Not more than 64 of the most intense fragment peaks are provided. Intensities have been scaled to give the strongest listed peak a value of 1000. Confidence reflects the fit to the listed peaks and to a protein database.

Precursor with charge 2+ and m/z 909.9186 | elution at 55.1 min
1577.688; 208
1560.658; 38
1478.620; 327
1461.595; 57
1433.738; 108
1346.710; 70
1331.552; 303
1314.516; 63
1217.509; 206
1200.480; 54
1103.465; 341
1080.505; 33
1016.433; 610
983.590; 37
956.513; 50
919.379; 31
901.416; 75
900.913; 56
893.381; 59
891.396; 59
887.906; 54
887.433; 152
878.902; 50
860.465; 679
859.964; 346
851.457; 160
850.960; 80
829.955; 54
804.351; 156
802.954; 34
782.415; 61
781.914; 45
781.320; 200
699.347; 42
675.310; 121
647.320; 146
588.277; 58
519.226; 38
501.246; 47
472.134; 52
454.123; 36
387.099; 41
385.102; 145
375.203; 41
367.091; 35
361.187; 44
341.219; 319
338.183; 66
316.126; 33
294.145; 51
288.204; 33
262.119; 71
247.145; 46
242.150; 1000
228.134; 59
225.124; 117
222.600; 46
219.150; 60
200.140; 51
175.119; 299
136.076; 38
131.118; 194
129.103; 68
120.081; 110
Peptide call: LQVFNNSPDESSYYR [99%]
Molecular formula: C80H115N21O28 | Precursor error: +0.3 ppm | Bond coverage: 13 of 14
Ions assigned:
1577.688; 208 (y13)
1560.658; 38 (y13-NH3)
1478.620; 327 (y12)
1461.595; 57 (y12-NH3)
1433.738; 108 (?)
1346.710; 70 (?)
1331.552; 303 (y11)
1314.516; 63 (y11-NH3)
1217.509; 206 (y10)
1200.480; 54 (y10-NH3)
1103.465; 341 (y9)
1080.505; 33 (?)
1016.433; 610 (y8)
983.590; 37 (?)
956.513; 50 (?)
919.379; 31 (y7)
901.416; 75 (parent-H2O 2+ isotope)
900.913; 56 (parent-H2O 2+)
893.381; 59 (?)
891.396; 59 (?)
887.906; 54 (?)
887.433; 152 (?)
878.902; 50 (?)
860.465; 679 (?)
859.964; 346 (?)
851.457; 160 (?)
850.960; 80 (?)
829.955; 54 (?)
804.351; 156 (y6)
802.954; 34 (?)
782.415; 61 (?)
781.914; 45 (?)
781.320; 200 (?)
699.347; 42 (b6-NH3)
675.310; 121 (y5)
647.320; 146 (?)
588.277; 58 (y4)
519.226; 38 (?)
501.246; 47 (y3)
472.134; 52 (?)
454.123; 36 (?)
387.099; 41 (?)
385.102; 145 (?)
375.203; 41 (int QVF)
367.091; 35 (?)
361.187; 44 (int VFN)
341.219; 319 (b3)
338.183; 66 (y2)
316.126; 33 (int NNS)
294.145; 51 (?)
288.204; 33 (?)
262.119; 71 (int FN)
247.145; 46 (int VF)
242.150; 1000 (b2)
228.134; 59 (int QV)
225.124; 117 (b2-NH3)
222.600; 46 (?)
219.150; 60 (int VF-CO)
200.140; 51 (int QV-CO)
175.119; 299 (y1)
136.076; 38 (imm(Y))
131.118; 194 (?)
129.103; 68 (?)
120.081; 110 (imm(F))

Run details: Taxonomy: Homo sapiens. The sample: material: bladder tissue; method: LC-MS/MS, Q Exactive HF. The technique used to fragment the peptides was HCD.